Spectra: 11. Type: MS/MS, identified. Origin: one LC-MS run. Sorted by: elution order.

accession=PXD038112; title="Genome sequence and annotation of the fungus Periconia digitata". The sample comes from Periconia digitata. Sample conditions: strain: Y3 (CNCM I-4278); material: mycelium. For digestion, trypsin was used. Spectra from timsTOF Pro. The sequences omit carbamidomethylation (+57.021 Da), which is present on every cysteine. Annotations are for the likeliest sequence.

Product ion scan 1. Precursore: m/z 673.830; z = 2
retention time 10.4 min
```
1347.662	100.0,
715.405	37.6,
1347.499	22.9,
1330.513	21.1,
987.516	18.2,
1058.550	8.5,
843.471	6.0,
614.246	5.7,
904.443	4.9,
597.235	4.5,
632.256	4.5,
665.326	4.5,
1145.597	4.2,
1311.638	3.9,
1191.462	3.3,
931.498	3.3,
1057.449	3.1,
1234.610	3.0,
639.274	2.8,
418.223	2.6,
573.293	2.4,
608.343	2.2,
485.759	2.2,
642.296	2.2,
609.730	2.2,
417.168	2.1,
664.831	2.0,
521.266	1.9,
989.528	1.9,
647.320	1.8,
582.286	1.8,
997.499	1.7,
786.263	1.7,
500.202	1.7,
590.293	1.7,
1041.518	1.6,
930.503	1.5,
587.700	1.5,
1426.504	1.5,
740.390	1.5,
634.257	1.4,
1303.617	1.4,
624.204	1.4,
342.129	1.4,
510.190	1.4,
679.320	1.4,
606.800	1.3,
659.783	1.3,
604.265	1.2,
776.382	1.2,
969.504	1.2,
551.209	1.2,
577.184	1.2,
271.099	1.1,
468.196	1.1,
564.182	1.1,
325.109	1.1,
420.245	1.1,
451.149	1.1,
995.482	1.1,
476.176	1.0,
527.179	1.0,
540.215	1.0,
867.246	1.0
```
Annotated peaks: 715.405: y7, 843.471: y8 +Q, 930.503: y9 +S, 987.516: y10 +G, 1058.550: y11 +A, 1145.597: y12 +S, 573.293: y12^2, 417.168: b5, 632.256: b7 +SQ, 969.504: y10-H2O, 485.759: y10-NH3^2, 1041.518: y11-NH3, 521.266: y11-NH3^2, 271.099: b3-H2O, 614.246: b7-H2O, 604.265: a7, 664.831: precursor-H2O^2, 665.326: precursor-NH3^2
Best candidate: NSSAGSQPSIATAR, probability 90%
Modified residues: none
Cleavages seen: 6 of 13
Taxon: Periconia digitata

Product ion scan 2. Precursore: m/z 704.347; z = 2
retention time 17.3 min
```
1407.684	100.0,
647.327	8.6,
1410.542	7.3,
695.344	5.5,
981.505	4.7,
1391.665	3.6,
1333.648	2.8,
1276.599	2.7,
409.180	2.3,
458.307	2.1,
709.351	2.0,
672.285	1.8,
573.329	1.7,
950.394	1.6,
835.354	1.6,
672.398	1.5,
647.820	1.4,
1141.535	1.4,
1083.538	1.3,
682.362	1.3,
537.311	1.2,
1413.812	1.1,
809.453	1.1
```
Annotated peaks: 458.307: y4, 573.329: y5 +D, 672.398: y6 +V, 809.453: y7 +H, 981.505: y9 +GD, 647.327: y12^2 +PNT, 835.354: b9, 950.394: b10 +D, 1276.599: y12-NH3, 1333.648: y13-NH3, 409.180: b5-H2O, 695.344: precursor-H2O^2, 1407.684: precursor
Best candidate: GGPNTGDHVDILGR, probability 90%
Modified residues: none
Cleavages seen: 6 of 13
Taxon: Periconia digitata

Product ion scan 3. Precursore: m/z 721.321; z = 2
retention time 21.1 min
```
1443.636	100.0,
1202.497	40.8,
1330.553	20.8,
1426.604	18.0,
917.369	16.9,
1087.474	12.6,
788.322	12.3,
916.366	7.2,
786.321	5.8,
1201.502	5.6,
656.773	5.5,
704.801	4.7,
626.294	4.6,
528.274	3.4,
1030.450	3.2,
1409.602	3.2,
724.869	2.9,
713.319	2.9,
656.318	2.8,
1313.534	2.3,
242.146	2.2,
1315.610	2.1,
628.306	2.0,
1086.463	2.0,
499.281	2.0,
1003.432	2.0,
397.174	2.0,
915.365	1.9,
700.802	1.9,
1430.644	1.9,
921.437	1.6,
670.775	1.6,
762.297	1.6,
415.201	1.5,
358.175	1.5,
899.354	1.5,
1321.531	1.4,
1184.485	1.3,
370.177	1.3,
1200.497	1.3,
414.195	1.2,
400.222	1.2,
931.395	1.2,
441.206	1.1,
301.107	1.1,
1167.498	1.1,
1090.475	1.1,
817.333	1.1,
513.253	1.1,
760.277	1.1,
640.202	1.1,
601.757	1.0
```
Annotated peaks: 441.206: y3 +YMK, 626.294: y6 +GGA, 786.321: y7 +C, 915.365: y8 +E, 1200.497: y11 +DGL, 242.146: b2 +LQ, 414.195: b4 +DG, 656.318: b6 +LE, 397.174: b4-NH3
Best candidate: LQDGLECGGAYMK, probability 90%
Modified residues: only the fixed ones
Cleavages seen: 6 of 12
Taxon: Periconia digitata

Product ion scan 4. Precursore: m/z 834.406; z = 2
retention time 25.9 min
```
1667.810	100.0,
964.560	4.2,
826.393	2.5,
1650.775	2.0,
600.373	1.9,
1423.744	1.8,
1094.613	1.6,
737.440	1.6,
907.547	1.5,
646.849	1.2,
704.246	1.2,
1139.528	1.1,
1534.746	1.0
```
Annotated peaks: 600.373: y5, 737.440: y6 +H, 907.547: y8 +GI, 964.560: y9 +G, 646.849: y12^2 +AQE, 1423.744: y13 +M, 704.246: b6, 1534.746: y14-H2O, 1667.810: precursor
Best candidate: DEMAQEGGIHALQLR, probability 90%
Modified residues: none
Cleavages seen: 6 of 14
Taxon: Periconia digitata

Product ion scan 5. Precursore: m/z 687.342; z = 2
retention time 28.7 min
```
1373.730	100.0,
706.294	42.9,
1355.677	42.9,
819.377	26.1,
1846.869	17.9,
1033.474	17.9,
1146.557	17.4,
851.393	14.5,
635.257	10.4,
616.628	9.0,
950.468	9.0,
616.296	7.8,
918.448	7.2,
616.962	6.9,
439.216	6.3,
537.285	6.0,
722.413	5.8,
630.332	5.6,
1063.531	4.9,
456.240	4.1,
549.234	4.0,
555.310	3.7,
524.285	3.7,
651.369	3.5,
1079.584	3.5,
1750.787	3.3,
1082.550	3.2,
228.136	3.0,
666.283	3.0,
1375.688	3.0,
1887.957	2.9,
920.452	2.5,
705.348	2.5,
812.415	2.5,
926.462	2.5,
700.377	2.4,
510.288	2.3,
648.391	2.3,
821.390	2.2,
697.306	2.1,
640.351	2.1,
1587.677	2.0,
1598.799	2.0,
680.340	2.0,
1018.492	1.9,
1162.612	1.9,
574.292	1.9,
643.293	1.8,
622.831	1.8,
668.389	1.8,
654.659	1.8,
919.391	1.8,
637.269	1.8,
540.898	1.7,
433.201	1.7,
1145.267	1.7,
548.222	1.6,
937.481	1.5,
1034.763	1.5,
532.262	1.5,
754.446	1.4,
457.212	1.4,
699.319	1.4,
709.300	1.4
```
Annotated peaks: 433.201: y3 +EER, 548.222: y4 +D, 635.257: y5 +S, 706.294: y6 +A, 819.377: y7 +L, 918.448: y8 +V, 1033.474: y9 +D, 1146.557: y10 +L, 228.136: b2 +QV, 456.240: b4 +LD, 555.310: b5 +V, 668.389: b6 +L, 439.216: b4-NH3, 651.369: b6-NH3, 722.413: b7-NH3
Best candidate: QVLDVLASDEER, probability 99%
Modified residues: none
Cleavages seen: 8 of 11
Taxon: Periconia digitata
Likely also present: LPVLVYNPQSSR (2+, m/z 686.88): 574.292: y5, 851.393: y7, 950.468: y8, 1162.612: y10

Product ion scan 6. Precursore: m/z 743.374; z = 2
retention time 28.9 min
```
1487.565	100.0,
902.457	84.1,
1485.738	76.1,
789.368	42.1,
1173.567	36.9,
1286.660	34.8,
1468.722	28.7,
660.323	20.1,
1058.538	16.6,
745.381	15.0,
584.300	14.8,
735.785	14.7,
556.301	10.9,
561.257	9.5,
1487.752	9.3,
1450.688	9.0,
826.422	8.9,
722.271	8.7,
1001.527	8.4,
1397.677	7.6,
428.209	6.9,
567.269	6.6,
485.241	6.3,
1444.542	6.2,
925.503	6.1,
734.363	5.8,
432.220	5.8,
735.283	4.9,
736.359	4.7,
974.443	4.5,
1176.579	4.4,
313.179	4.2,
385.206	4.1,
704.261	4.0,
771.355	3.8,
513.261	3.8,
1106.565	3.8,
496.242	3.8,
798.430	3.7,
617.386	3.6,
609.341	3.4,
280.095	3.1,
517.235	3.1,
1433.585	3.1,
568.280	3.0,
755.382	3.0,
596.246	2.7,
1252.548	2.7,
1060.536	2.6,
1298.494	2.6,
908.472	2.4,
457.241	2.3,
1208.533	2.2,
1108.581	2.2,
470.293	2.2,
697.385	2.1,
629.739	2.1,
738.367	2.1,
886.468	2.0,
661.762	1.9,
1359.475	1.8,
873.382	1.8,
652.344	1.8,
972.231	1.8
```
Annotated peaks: 432.220: y4, 561.257: y5 +E, 660.323: y6 +V, 789.368: y7 +E, 902.457: y8 +L, 1001.527: y9 +V, 1058.538: y10 +G, 1173.567: y11 +D, 1286.660: y12 +L, 313.179: b3 +AQL, 428.209: b4 +D, 485.241: b5 +G, 584.300: b6 +V, 697.385: b7 +L, 826.422: b8 +E, 925.503: b9 +V, 771.355: y7-H2O, 1397.677: y13-NH3, 567.269: b6-NH3, 908.472: b9-NH3, 457.241: a5, 556.301: a6, 798.430: a8, 734.363: precursor-H2O^2, 1485.738: precursor, 385.206: LDGV internal
Best candidate: AQLDGVLEVEGAER, probability 99%
Modified residues: none
Cleavages seen: 9 of 13
Taxon: Periconia digitata

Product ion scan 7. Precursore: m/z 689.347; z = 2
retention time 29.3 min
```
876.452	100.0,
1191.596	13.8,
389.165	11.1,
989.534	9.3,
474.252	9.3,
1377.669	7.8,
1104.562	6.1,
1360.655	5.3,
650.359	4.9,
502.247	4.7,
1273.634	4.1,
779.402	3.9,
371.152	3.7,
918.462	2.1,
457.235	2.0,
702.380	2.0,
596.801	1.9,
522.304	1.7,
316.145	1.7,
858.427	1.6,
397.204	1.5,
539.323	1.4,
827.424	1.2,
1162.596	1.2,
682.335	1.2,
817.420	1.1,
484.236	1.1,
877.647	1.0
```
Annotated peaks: 522.304: y4, 650.359: y5 +Q, 779.402: y6 +E, 876.452: y7 +P, 989.534: y8 +I, 1104.562: y9 +D, 1191.596: y10 +S, 389.165: b4, 502.247: b5 +I, 1273.634: y11-NH3, 371.152: b4-H2O, 484.236: b5-H2O, 474.252: a5
Best candidate: SVSDIPEQSFLR, probability 99%
Modified residues: none
Cleavages seen: 7 of 11
Taxon: Periconia digitata

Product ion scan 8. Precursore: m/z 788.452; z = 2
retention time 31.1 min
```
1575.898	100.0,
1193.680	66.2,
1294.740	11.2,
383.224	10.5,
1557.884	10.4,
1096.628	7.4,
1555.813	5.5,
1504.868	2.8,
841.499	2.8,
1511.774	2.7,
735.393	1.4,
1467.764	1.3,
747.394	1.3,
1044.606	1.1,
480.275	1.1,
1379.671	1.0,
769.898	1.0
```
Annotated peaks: 841.499: y8, 1096.628: y11 +PGT, 1193.680: y12 +P, 1294.740: y13 +T, 1504.868: y15 +PL, 383.224: b4, 480.275: b5 +P, 735.393: b8 +PGT, 1044.606: b11 +PVI, 1575.898: precursor
Best candidate: APLTPPGTPVINSLAK, probability 90%
Modified residues: none
Cleavages seen: 6 of 15
Taxon: Periconia digitata

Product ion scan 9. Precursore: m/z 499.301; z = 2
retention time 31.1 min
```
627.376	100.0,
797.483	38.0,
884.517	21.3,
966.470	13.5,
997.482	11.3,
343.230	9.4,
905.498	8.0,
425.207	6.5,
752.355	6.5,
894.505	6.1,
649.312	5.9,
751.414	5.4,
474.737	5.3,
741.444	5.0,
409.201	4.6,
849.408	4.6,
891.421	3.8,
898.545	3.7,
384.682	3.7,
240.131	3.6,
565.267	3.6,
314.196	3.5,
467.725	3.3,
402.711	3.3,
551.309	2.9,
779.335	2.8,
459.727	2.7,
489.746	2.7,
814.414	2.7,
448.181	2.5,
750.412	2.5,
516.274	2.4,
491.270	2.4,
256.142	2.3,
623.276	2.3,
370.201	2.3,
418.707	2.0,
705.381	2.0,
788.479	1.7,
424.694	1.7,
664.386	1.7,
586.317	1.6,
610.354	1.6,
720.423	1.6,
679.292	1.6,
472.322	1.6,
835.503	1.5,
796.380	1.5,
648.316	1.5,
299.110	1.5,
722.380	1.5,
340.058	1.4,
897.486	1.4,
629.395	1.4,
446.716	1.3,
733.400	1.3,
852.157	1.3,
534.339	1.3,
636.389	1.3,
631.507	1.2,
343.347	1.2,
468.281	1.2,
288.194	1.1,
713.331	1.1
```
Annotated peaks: 627.376: y5, 314.196: y5^2, 797.483: y7 +GI, 884.517: y8 +S, 468.281: b5, 610.354: y5-NH3, 240.131: b3-H2O
Best candidate: LSGIPLELR, probability 90%
Modified residues: none
Cleavages seen: 4 of 8
Taxon: Periconia digitata

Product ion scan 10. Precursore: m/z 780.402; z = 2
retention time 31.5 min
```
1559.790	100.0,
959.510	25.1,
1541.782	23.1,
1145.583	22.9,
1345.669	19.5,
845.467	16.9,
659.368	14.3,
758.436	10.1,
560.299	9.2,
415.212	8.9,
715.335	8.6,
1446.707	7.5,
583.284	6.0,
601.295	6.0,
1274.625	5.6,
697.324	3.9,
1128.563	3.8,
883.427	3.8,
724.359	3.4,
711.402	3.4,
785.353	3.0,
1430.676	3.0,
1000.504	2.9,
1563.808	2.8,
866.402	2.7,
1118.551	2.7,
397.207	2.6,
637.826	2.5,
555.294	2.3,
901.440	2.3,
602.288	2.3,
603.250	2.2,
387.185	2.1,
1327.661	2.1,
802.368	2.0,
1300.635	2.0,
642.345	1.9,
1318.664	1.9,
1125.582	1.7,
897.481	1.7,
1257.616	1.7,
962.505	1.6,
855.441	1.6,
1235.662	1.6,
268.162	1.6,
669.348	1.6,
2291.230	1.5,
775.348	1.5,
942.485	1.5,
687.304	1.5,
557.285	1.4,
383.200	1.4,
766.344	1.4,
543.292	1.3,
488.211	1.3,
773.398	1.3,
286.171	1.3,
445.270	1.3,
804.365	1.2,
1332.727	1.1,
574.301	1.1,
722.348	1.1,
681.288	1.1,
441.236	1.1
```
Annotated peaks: 445.270: y4, 560.299: y5 +D, 659.368: y6 +V, 758.436: y7 +V, 845.467: y8 +S, 959.510: y9 +N, 1145.583: y10 +W, 1274.625: y11 +E, 637.826: y11^2, 1345.669: y12 +A, 1446.707: y13 +T, 286.171: b3 +LTA, 415.212: b4 +E, 601.295: b5 +W, 715.335: b6 +N, 802.368: b7 +S, 901.440: b8 +V, 1000.504: b9 +V, 642.345: y6-NH3, 942.485: y9-NH3, 1128.563: y10-NH3, 1257.616: y11-NH3, 1327.661: y12-H2O, 268.162: b3-H2O, 397.207: b4-H2O, 583.284: b5-H2O, 697.324: b6-H2O, 785.353: b7-NH3, 883.427: b8-H2O, 1559.790: precursor, 488.211: TAEW internal
Best candidate: LTAEWNSVVDANLK, probability 99%
Modified residues: none
Cleavages seen: 10 of 13
Taxon: Periconia digitata

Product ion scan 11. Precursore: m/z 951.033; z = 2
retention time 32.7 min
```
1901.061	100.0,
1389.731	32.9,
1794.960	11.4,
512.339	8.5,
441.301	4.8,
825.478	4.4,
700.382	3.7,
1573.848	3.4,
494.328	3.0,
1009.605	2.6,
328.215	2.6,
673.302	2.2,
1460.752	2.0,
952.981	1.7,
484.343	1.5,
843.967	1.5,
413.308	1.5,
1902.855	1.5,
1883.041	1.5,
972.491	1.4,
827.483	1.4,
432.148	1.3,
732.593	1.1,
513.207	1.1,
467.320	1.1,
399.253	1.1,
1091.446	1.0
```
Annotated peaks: 700.382: y6, 1389.731: y13, 1460.752: y14 +A, 1573.848: y15 +L, 843.967: y16^2 +L, 328.215: b3 +TLL, 441.301: b4 +L, 512.339: b5 +A, 494.328: b5-H2O, 413.308: a4, 484.343: a5, 1901.061: precursor
Best candidate: TLLLAPPSISAHPEVLDK, probability 90%
Modified residues: none
Cleavages seen: 5 of 17
Taxon: Periconia digitata